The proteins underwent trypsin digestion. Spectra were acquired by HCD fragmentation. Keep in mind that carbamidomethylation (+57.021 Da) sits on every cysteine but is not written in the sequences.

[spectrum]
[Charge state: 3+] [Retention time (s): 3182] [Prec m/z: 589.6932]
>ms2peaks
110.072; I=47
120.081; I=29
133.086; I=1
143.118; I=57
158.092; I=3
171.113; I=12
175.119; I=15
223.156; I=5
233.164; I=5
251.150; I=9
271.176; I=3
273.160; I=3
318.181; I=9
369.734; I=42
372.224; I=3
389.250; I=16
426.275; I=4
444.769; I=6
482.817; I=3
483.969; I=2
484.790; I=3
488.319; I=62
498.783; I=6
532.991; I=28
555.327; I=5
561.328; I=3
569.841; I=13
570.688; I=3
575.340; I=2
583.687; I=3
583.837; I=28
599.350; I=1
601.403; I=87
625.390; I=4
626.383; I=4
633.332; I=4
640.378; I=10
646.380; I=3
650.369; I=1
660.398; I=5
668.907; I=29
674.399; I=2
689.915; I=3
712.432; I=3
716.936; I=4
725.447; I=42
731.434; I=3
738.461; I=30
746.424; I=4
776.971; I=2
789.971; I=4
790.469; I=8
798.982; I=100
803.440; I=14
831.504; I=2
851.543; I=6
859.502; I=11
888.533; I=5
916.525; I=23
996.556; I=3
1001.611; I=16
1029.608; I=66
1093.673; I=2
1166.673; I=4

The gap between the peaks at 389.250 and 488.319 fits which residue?
Gap: 99.069 | Match: valine (V) | Residue mass: 99.068

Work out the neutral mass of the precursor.
Taking the proton mass 1.00728 off the m/z and then multiplying by 3 gives 1766.058 Da.

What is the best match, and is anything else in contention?
GIFISRELLHLVTLR, probability 99%

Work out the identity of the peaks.
immonium H at 110.072 | immonium F at 120.081 | a2 at 143.118 | y1-NH3 at 158.092 | b2 at 171.113 | y1 at 175.119 | internal LH-CO at 223.156 | internal LH at 251.150 | y2-NH3 at 271.176 | b3 at 318.181 | y6²⁺ at 369.734 | y3-NH3 at 372.224 | y3 at 389.250 | y7²⁺ at 426.275 | y8²⁺ at 482.817 | y12³⁺ at 483.969 | y4 at 488.319 | y13³⁺ at 532.991 | y14³⁺ at 570.688 | p-H2O³⁺ at 583.687 | b10²⁺ at 583.837 | y5 at 601.403 | y10²⁺ at 625.390 | b11²⁺ at 640.378 | y11-NH3²⁺ at 660.398 | y11²⁺ at 668.907 | b6 at 674.399 | b12²⁺ at 689.915 | y12-NH3²⁺ at 716.936 | y12²⁺ at 725.447 | b13-H2O²⁺ at 731.434 | y6 at 738.461 | y13-H2O²⁺ at 789.971 | y13-NH3²⁺ at 790.469 | y13²⁺ at 798.982 | b7 at 803.440 | y7 at 851.543 | a8 at 888.533 | b8 at 916.525 | a9 at 1001.611 | b9 at 1029.608 | y9 at 1093.673 | b10 at 1166.673